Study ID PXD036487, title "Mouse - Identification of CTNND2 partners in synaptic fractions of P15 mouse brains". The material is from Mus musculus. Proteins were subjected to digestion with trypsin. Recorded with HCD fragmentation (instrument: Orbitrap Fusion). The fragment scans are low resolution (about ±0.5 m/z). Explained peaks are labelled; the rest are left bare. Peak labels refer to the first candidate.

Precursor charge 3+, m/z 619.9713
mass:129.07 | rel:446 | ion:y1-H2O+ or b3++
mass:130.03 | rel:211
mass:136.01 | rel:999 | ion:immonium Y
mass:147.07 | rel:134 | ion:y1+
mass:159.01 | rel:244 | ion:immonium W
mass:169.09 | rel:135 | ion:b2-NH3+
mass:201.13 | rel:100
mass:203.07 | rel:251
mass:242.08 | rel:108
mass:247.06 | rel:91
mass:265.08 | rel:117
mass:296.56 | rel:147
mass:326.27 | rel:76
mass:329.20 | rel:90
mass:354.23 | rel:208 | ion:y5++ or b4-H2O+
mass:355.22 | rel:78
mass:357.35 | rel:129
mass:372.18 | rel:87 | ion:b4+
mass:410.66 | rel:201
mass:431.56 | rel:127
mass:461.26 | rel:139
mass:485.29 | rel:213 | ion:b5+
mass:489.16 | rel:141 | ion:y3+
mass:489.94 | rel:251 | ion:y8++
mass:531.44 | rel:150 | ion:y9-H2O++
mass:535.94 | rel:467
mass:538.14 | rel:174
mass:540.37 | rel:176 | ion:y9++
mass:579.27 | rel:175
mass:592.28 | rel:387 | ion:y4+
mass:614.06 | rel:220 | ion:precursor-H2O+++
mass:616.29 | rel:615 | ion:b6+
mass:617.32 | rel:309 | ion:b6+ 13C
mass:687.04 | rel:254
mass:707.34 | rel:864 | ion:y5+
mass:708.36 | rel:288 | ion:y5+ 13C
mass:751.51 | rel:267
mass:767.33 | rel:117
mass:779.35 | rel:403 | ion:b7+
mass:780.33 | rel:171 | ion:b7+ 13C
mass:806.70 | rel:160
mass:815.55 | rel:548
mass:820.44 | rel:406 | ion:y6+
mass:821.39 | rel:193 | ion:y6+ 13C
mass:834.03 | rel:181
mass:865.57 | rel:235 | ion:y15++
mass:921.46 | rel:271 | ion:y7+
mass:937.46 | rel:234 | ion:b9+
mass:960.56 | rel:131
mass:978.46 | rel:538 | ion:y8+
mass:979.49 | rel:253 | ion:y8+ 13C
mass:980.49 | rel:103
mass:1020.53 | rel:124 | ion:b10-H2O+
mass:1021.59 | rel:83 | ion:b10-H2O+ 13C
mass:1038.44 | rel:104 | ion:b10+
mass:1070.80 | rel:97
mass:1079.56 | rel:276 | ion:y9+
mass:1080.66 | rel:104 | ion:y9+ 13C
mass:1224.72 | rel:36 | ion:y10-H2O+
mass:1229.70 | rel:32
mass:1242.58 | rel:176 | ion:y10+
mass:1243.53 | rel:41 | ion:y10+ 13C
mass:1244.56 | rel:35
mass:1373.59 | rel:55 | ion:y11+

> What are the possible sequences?
KGADIMYTGTLDCWRK
Chance of being right: 0.99
Alternative assignments: n/a